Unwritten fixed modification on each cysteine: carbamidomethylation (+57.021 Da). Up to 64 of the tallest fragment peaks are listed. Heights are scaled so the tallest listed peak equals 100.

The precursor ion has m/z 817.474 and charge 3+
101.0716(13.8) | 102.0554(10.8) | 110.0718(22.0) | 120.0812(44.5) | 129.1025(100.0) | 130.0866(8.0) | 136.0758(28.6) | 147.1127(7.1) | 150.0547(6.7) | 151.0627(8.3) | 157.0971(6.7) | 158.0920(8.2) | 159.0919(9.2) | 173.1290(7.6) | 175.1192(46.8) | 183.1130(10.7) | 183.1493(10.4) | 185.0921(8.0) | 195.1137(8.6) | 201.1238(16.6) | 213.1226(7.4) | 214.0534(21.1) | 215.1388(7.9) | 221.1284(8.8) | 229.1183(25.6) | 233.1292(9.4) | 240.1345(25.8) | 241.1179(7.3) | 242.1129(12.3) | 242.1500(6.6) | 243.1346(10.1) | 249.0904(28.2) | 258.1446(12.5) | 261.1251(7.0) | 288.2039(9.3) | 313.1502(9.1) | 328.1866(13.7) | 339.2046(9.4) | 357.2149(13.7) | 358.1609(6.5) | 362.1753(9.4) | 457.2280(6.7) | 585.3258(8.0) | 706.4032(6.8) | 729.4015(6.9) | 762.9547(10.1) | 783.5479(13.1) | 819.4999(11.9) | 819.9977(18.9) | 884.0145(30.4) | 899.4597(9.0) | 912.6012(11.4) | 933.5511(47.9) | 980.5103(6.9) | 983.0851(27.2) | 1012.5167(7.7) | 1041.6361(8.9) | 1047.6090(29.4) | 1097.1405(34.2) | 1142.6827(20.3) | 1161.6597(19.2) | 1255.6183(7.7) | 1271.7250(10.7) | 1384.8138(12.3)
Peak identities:
ion	m/z
y1 +R	175.12
y2 +L	288.20
y6	729.40
y12^2+	706.40
y13^2+ +I	762.95
y14^2+ +I	819.50
y15^2+ +E	884.01
y16^2+ +V	933.55
y17^2+ +V	983.09
y18^2+ +E	1047.61
y19^2+ +V	1097.14
y20^2+ +E	1161.66
b2 +KE	258.14
b3 +V	357.21
b5 +EV	585.33
y1-NH3	158.09
b2-H2O	240.13
b2-NH3	241.12
b3-H2O	339.20
VEV internal	328.19
EVE internal	358.16
EVEV internal	457.23
Q immonium	101.07
E immonium	102.06
y14^2+ iso1	820.00
Peptide matches:
  KEVEVVEIIQATIIRQNQALR | 99%
Calculated mass: 2449.4017 Da | Backbone bonds with an ion: 12 of 20 | Neutral mass: 2449.400 Da

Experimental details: The origin of the sample is Homo sapiens. Sample conditions: material: peripheral blood mononuclear cells; treatment: inflammatory stimulation; extract: cytoplasmic protein fraction; method: Q Exactive, shotgun LC-MS/MS. The enzyme used for digestion was trypsin. The technique used to fragment the peptides was HCD.